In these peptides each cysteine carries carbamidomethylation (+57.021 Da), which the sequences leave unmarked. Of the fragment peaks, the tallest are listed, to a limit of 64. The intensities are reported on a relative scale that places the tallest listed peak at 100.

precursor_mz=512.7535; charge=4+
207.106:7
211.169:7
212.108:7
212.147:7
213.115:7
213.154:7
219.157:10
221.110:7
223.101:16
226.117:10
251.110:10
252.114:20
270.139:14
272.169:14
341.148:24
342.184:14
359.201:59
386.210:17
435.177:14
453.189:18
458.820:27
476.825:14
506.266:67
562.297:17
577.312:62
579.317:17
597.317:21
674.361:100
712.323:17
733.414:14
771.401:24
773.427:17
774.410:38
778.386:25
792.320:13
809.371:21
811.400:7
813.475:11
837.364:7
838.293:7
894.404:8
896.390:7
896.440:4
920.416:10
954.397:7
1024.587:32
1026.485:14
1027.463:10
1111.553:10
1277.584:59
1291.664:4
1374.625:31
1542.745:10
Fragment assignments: 272.17 y2, 359.20 y3, 506.27 y4, 577.31 y5, 674.36 y6, 771.40 y7, 386.21 y7(2+), 1111.55 y10, 252.11 b2, 453.19 b4, 341.15 b6(2+), 1277.58 b11, 1374.63 b12, 1542.75 b14, 342.18 y3-NH3, 435.18 b4-H2O, 792.32 b7-NH3, 920.42 b8-NH3, 226.12 int PQ
Leading candidate: NHNSIDQKPQDPPAFSPR
How sure: 99%
Mods: none
Molecular formula: C88H134N28O29
Monoisotopic mass: 2046.9872 Da
Precursor error: -1.1 ppm
Matched intensity: 57%
Backbone bonds with an ion: 10 of 17
Neutral mass: 2046.985 Da

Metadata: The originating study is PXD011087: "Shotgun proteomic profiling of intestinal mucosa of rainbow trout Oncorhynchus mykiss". The origin of the sample is Oncorhynchus mykiss. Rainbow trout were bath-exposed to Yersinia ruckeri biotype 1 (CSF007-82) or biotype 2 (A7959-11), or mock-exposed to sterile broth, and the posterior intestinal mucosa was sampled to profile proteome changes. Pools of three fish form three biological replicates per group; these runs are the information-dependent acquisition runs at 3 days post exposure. Sample conditions: material: posterior intestinal mucosa; treatment: Yersinia ruckeri biotype 2 (A7959-11) bath exposure; time: 3 days post exposure; extract: FASP tryptic digest. enzyme=trypsin. The spectra were recorded on TripleTOF 5600.